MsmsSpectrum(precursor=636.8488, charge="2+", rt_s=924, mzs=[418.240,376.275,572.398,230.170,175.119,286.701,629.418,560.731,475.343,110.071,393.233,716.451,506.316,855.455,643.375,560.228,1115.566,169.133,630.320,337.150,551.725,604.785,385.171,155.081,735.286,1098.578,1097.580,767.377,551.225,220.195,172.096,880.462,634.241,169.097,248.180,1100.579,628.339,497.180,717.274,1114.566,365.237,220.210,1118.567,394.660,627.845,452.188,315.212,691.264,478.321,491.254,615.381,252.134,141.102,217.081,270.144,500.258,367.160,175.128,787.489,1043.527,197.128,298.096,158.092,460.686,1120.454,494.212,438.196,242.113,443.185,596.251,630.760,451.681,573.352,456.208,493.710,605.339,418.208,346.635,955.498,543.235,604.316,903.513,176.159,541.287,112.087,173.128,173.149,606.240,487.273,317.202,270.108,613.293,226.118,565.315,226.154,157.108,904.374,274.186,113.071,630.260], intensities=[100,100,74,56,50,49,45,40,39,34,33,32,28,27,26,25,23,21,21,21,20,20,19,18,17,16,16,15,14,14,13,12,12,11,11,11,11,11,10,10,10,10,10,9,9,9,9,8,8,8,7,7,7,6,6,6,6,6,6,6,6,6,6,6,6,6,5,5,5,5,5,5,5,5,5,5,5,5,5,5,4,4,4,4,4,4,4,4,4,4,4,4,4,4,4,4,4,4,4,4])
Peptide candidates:
  [TMT6plex]-YIHPDGSVR (prob. 0.99)
PTMs: a TMT 6/10/11-plex tag on the N-terminus; Formula: C54[13C]4H90N15[15N]O16; Calculated monoisotopic mass: 1271.6825 Da; Error: +0.4 ppm; Share of listed intensity explained: 35%; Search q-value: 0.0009; Precursor neutral mass: 1271.683 Da
Peaks accounted for:
- y4, 418.240
- intact tag, 230.170
- y1, 175.119
- immonium H, 110.071
- b1, 393.233
- b2, 506.316
- b5, 855.455
- b3, 643.375
- y6, 630.320
- b8, 1098.578
- y7, 767.377
- y8, 880.462
- parent-NH3 2+, 628.339
- a1, 365.237
- parent-H2O 2+, 627.845
- a2, 478.321
- b7-H2O 2+, 491.254
- a3, 615.381
- b7 2+, 500.258
- y1-NH3, 158.092
- int. PDGSV, 456.208
- immonium R-NH3, 112.087
- int. PDG, 270.108
- y6-NH3, 613.293
- y1-H2O, 157.108
- y2, 274.186

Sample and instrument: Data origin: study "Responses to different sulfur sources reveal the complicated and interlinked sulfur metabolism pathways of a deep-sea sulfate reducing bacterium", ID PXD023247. The biological material was derived from Oceanidesulfovibrio marinus. Sample conditions: run type: fraction series; strain: CS1; material: cells. Protein cleavage by trypsin. MS instrument: Q Exactive Plus | fragmentation: HCD.